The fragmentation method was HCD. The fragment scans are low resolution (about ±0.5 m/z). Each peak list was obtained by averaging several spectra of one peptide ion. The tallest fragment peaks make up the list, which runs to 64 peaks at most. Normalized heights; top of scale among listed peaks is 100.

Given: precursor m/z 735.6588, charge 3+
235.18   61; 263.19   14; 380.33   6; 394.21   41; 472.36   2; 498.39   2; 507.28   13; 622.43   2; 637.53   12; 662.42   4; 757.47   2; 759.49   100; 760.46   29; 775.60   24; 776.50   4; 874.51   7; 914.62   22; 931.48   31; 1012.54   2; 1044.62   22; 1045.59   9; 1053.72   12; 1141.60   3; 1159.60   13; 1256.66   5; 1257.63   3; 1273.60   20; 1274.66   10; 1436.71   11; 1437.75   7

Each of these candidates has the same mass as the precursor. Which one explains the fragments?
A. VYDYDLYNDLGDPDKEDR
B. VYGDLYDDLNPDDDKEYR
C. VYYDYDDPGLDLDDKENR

A
How many b and y ions match? 14 for A, 2 for B and 3 for C.

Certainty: 99%
Ions assigned: 662.42 (y5), 759.49 (y6), 380.33 (y6++), 874.51 (y7), 931.48 (y8), 1044.62 (y9), 1159.60 (y10), 1273.60 (y11), 637.53 (y11++), 1436.71 (y12), 775.60 (y13++), 914.62 (y15++), 1053.72 (y17++), 263.19 (b2), 1141.60 (y10-H2O), 235.18 (a2), 760.46 (y6 isotope), 1045.59 (y9 isotope), 1437.75 (y12 isotope)